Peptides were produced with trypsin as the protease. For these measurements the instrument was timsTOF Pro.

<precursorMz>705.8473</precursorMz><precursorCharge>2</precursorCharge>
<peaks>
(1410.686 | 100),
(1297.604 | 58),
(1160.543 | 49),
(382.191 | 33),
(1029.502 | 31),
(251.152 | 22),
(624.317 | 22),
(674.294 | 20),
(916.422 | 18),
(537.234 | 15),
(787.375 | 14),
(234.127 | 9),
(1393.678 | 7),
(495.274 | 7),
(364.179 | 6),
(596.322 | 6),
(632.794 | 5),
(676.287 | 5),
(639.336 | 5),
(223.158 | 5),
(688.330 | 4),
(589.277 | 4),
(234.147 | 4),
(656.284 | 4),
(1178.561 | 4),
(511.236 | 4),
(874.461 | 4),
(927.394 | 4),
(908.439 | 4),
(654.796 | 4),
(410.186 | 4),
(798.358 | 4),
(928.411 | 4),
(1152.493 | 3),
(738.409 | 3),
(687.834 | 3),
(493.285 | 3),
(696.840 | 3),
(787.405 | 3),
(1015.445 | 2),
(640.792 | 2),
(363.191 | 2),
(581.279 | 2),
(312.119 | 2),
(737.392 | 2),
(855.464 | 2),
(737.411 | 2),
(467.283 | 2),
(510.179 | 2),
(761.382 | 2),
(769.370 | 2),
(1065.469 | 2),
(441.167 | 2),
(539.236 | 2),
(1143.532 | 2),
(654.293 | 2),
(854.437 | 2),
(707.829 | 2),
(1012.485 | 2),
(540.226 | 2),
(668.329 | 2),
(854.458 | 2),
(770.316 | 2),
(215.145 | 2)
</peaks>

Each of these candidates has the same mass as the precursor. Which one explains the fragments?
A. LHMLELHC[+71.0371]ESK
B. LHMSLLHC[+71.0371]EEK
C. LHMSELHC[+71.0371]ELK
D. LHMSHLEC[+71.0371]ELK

Select A (LHMLELHC[+71.0371]ESK).

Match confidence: very strong, 99%
Marked peaks: parent+ at 1410.686 | y10+ at 1297.604 | y9+ at 1160.543 | b3+ at 382.191 | y8+ at 1029.502 | b2+ at 251.152 | b5+ at 624.317 | y5+ at 674.294 | y7+ at 916.422 | y4+ at 537.234 | y6+ at 787.375 | b4+ at 495.274 | b3-H2O+ at 364.179 | a5+ at 596.322 | b10++ at 632.794 | a2+ at 223.158 | b9++ at 589.277 | y2+ at 234.147 | y5-H2O+ at 656.284 | HMLE internal at 511.236 | b7+ at 874.461 | parent-H2O++ at 696.840 | y10-NH3++ at 640.792 | y3+ at 363.191 | b6+ at 737.392 | a4+ at 467.283 | y6-H2O+ at 769.370 | y8-NH3+ at 1012.485